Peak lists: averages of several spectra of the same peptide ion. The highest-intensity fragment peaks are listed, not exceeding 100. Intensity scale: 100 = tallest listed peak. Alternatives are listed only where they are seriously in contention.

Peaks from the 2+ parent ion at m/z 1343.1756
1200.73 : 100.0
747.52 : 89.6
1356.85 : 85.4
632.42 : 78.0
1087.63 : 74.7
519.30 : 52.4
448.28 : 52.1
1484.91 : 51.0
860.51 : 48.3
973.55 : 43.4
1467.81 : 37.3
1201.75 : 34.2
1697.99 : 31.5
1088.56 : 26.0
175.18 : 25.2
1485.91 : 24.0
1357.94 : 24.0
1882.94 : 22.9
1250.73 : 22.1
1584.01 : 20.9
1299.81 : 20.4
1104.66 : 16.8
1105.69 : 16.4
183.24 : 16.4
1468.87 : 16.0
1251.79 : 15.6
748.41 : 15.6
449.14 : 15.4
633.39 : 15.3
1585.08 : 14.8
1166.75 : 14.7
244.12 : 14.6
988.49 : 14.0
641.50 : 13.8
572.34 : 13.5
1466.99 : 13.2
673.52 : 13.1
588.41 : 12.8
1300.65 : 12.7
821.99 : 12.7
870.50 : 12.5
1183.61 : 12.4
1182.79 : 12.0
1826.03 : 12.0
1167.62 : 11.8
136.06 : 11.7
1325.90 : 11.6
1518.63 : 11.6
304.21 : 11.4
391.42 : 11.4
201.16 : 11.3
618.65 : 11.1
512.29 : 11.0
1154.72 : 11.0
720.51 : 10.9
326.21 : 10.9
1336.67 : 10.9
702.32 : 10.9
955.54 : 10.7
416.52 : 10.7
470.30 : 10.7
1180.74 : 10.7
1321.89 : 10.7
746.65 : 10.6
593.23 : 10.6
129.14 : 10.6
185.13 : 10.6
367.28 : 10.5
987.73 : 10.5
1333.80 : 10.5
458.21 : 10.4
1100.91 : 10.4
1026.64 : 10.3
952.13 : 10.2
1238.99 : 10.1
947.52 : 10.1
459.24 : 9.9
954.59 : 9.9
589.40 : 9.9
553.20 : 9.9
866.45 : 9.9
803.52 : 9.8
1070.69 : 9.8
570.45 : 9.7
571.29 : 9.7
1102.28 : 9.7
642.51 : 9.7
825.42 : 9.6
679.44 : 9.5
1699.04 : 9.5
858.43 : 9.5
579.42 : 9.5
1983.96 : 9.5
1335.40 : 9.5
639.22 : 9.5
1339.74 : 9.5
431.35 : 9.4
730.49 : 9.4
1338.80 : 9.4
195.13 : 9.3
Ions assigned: y1 +R 175.18; y2 +E 304.21; y3 +S 391.42; y4 +G 448.28; y5 +A 519.30; y6 +L 632.42; y7 +D 747.52; y8 +I 860.51; y9 +L 973.55; y10 +N 1087.63; y11 +L 1200.73; y12 +V 1299.81; y13 +G 1356.85; y14 +Q 1484.91; y15 +V 1584.01; y16 +N 1697.99; y17 +Q 1826.03; y18 +G 1882.94; b2 +IS 201.16; b6 588.41; b7 +N 702.32; b8 +T 803.52; b10 +GQ 988.49; y13-18 1338.80; b2-18 183.24; b12-18 1183.61; a5 431.35; b15-18 or y14-17 1467.81; y4 M+1 449.14; y6 M+1 633.39; y7 M+1 748.41; y10 M+1 1088.56; y11 M+1 1201.75; y12 M+1 1300.65; y13 M+1 1357.94; y14 M+1 1485.91; y15 M+1 1585.08; y16 M+1 1699.04
Interpretation: ISGSNENTGQNVQGVLNLIDLAGSER (confidence 99%)
Molecular formula: C110H185N35O43 | Bond coverage: 21 of 25 | Order not shown by the fragments: I1-S2, G3-E6

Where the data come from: Source species: Zea mays. Precursor fragmentation: HCD. MS2 resolution: low (0.5 m/z tolerance).